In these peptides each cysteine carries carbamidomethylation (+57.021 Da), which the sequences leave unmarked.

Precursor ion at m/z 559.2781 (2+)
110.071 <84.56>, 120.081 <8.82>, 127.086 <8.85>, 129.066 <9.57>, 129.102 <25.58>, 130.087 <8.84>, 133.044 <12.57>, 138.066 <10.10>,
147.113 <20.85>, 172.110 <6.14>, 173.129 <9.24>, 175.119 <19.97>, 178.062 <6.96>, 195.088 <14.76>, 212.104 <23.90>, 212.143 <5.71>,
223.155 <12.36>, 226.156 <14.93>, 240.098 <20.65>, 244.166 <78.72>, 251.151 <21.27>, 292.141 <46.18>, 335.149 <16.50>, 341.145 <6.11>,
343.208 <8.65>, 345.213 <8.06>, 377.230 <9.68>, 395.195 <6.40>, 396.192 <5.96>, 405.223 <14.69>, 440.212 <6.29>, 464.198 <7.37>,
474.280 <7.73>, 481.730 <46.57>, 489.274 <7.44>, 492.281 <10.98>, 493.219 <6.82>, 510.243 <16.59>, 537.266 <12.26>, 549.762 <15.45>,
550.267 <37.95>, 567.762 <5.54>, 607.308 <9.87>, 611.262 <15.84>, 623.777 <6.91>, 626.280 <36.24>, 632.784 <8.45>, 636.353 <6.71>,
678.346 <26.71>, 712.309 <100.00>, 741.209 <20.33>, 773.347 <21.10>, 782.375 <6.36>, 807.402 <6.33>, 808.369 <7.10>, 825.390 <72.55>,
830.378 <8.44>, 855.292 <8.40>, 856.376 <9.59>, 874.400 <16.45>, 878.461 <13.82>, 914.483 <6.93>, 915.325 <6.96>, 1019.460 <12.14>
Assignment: QE(-18.01)TVADFTPK
Conf.: 85%
Mods: dehydration on E2; Error: -3.1 ppm; Share of listed intensity explained: 32%; Cleavages seen: 8 of 9; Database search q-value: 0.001; Organism: Homo sapiens; Precursor neutral mass: 1116.542 Da
Annotation:
* 147.113 = y1
* 244.166 = y2
* 345.213 = y3
* 492.281 = y4
* 607.308 = y5
* 678.346 = y6
* 878.461 = y8
* 240.098 = b2
* 341.145 = b3
* 440.212 = b4
* 626.280 = b6
* 773.347 = b7
* 874.400 = b8
* 129.102 = y1-18
* 130.087 = y1-17
* 226.156 = y2-18
* 856.376 = b8-18
* 212.104 = a2
* 120.081 = imm. F

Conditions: This one is from Homo sapiens. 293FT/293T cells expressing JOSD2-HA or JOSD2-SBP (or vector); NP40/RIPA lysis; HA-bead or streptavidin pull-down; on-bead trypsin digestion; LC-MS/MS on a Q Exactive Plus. The digesting enzyme was trypsin. Which instrument and fragmentation? Q Exactive Plus and HCD.